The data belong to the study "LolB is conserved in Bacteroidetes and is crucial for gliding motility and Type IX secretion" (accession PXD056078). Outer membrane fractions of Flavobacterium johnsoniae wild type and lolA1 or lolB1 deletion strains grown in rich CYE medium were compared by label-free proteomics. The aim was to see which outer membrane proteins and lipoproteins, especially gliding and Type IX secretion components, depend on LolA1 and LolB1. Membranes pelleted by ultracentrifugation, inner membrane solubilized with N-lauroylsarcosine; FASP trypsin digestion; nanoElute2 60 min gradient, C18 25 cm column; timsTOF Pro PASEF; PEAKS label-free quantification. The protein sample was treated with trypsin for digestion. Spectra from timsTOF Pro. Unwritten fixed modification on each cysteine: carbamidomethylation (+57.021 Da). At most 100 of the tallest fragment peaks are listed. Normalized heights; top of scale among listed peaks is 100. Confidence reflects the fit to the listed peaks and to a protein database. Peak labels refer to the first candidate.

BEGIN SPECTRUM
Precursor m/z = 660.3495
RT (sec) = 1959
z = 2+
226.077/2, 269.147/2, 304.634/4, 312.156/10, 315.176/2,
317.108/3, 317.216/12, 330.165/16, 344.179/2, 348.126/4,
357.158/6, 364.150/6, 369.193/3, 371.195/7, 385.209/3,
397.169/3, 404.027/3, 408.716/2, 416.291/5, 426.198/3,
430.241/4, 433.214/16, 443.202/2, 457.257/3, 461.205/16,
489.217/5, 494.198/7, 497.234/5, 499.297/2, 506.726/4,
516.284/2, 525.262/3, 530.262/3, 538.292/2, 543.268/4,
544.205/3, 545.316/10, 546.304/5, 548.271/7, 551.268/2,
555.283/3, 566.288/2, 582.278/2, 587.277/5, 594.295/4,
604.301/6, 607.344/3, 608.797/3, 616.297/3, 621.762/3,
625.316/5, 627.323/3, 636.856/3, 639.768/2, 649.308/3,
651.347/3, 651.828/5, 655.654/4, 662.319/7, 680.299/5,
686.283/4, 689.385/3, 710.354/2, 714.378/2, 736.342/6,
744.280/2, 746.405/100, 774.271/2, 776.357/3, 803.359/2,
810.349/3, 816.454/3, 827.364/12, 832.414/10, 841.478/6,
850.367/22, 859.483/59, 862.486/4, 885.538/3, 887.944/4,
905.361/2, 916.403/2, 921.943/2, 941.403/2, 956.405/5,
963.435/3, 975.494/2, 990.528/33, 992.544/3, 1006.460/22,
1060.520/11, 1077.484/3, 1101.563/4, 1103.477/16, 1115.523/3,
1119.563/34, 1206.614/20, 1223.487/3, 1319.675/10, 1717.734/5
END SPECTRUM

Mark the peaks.
317.216 = y3 +GIK, 416.291 = y4 +V, 746.405 = y7 +SNE, 859.483 = y8 +I, 430.241 = y8(2+), 990.528 = y9 +M, 1119.563 = y10 +E, 1206.614 = y11 +S, 330.165 = b3 +ISE, 461.205 = b4 +M, 841.478 = y8-H2O, 1101.563 = y10-H2O, 312.156 = b3-H2O, 443.202 = b4-H2O, 651.347 = parent-H2O(2+), 651.828 = parent-NH3(2+), 1319.675 = parent

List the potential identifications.
ISEMISNEVGIK
Confidence: 99%

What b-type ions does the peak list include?
b3 and b4.

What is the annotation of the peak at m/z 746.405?
m/z 746.405 is due to y7, that is, the last 7 residues (SNEVGIK), charge 1+.

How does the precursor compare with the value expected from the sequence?
Calculated m/z 660.3474 implies an error of +3.2 ppm.

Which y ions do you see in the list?
y3, y4, y7, y8, y9, y10 and y11.